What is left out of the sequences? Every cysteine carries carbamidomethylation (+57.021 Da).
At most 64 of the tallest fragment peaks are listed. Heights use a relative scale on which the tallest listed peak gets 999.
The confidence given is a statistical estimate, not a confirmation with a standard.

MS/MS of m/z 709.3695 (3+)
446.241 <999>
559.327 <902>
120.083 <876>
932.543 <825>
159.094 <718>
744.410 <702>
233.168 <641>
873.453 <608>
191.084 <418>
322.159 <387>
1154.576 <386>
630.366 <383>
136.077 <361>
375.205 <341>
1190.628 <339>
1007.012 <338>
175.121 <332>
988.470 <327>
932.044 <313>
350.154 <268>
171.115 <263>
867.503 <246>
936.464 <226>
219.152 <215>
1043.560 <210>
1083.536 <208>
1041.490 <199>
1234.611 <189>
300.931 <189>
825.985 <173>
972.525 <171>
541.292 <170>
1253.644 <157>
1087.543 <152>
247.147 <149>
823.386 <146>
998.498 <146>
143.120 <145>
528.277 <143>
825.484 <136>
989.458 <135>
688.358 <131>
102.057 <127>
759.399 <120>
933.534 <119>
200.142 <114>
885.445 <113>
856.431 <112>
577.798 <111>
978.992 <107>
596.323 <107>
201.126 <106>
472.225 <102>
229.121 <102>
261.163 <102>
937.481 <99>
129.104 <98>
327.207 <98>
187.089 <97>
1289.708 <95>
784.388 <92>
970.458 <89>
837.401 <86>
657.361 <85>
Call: IGWDLDHVFAVENALAAER
Estimated probability: 0.99
Calculated monoisotopic mass: 2125.0593 Da; Precursor mass error: +12.9 ppm; Bonds covered: 15 of 18; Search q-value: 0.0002
Ion assignments:
102.057 immonium E
120.083 immonium F
143.120 a2+
159.094 immonium W
171.115 b2+
175.121 y1+
201.126 DL-CO internal
219.152 VF-CO internal
229.121 DL internal
247.147 VF internal
327.207 ALAA internal
375.205 y3+
446.241 y4+
472.225 b4+
559.327 y5+
577.798 b10++
630.366 y6+
744.410 y7+
784.388 b14++
837.401 b7+
856.431 y8-NH3+
873.453 y8+
885.445 y16++
936.464 b8+
972.525 y9+
998.498 y18-NH3++
1007.012 y18++
1043.560 y10+
1083.536 b9+
1154.576 b10+
1190.628 y11+
1253.644 b11+
1289.708 y12+
Probably co-isolated: YWASLGDVFVNDAFGTAHR, 3+, precursor 709.35. Ions: b2+ 350.154, y5+ 541.292, y6+ 688.358, y7+ 759.399, y9+ 988.470, y10+ 1087.543, y11+ 1234.611

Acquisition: Sample conditions: material: bacterial cells; medium: meat simulation medium; time: exponential growth phase. Digest: trypsin. Which instrument and fragmentation? Q Exactive HF-X and HCD.